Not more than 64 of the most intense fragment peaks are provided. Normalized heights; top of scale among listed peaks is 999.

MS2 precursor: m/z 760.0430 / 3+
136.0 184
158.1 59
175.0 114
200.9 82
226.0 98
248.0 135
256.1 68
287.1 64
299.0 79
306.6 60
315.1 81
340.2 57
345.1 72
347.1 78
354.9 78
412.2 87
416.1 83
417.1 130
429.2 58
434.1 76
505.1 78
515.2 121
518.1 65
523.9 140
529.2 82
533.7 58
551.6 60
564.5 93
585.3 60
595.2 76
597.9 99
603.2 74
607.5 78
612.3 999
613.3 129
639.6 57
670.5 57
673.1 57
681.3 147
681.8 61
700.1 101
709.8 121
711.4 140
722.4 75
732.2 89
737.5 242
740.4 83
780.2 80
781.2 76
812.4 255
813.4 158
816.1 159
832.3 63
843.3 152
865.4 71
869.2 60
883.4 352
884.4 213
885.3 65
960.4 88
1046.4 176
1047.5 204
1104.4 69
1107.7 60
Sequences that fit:
#1 SC[Carbamidomethyl]VSINAEENQYATVPQIVR, probability 0.99
Monoisotopic mass: 2277.1059 Da | Backbone bonds with an ion: 13 of 19 | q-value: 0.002 | Neutral mass: 2277.107 Da | Cleavage: one end was not made by the enzyme | Order not shown by the fragments: S1-C2, I5-A7, E9-N10, Q17-V19
Explained peaks:
136.0 184 imm(Y)
158.1 59 y1-NH3
175.0 114 y1
200.9 82 ?
226.0 98 ?
248.0 135 b2
256.1 68 y2-H2O
287.1 64 ?
299.0 79 ?
306.6 60 y5++
315.1 81 ?
340.2 57 ?
345.1 72 ?
347.1 78 b3
354.9 78 ?
412.2 87 ?
416.1 83 b4-H2O
417.1 130 ?
429.2 58 ?
434.1 76 b4
505.1 78 ?
515.2 121 y4
518.1 65 ?
523.9 140 y9++
529.2 82 b5-H2O
533.7 58 ?
551.6 60 ?
564.5 93 ?
585.3 60 ?
595.2 76 y5-NH3
597.9 99 ?
603.2 74 ?
607.5 78 ?
612.3 999 y5
613.3 129 y5 iso1
639.6 57 ?
670.5 57 ?
673.1 57 ?
681.3 147 ?
681.8 61 ?
700.1 101 ?
709.8 121 y12++
711.4 140 y6
722.4 75 ?
732.2 89 b7
737.5 242 ?
740.4 83 ?
780.2 80 ?
781.2 76 ?
812.4 255 y7
813.4 158 y7 iso1
816.1 159 ?
832.3 63 ?
843.3 152 b8-H2O
865.4 71 y8-H2O
869.2 60 ?
883.4 352 y8
884.4 213 y8 iso1
885.3 65 ?
960.4 88 ?
1046.4 176 y9
1047.5 204 ?
1104.4 69 b10
1107.7 60 ?

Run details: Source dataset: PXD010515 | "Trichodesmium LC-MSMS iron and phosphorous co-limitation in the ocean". The biological material was derived from Trichodesmium erythraeum IMS101. The sample: strain: IMS101. Proteolytic enzyme: trypsin. The spectra were recorded on Orbitrap Fusion. Fragment m/z values are accurate only to about 0.5.